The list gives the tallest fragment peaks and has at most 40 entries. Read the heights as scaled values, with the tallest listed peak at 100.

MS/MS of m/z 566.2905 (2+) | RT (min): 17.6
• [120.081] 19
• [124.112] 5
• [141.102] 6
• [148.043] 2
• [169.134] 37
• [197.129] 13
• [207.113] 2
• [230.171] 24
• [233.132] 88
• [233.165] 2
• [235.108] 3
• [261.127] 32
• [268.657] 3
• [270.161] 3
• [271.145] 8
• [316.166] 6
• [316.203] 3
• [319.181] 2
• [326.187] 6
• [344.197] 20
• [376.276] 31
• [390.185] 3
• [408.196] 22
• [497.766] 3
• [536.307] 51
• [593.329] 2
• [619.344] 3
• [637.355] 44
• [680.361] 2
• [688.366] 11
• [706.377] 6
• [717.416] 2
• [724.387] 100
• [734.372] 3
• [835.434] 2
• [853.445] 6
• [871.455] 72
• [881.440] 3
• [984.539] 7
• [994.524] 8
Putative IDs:
1. M(ox)LFSTC(cam)K(tmt): 99%
Mass error: -0.2 ppm
Matched intensity: 82%
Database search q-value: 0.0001
Source protein: Peroxisomal carnitine O-octanoyltransferase (Crot, Q9DC50)
Location: 161-167
Precursor neutral mass: 1130.566 Da
Order not shown by the fragments: none
Fragment ions: immonium F = 120.081; b2-CH4SO = 197.129; internal-FS-CO = 207.113; tag ion = 230.171; a2 = 233.132; internal-FS = 235.108; b2 = 261.127; b3-CH4SO = 344.197; y1 = 376.276; b3-H2O = 390.185; b3 = 408.196; y2 = 536.307; y3-H2O = 619.344; y3 = 637.355; y4-H2O = 706.377; y4 = 724.387; y5-H2O = 853.445; y5 = 871.455; y6 = 984.539

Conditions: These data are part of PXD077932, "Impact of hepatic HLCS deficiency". The sample comes from Mus musculus. Sample conditions: run type: fraction series; material: liver; genotype: Hlcs floxed; time: 24 h fasted; tmt mix: eGFP-injected control and iCre-injected Hlcs liver knockout; fraction: 1. The digest was prepared with trypsin. Mass spectrometer: Orbitrap Fusion Lumos. Fragmentation method: HCD.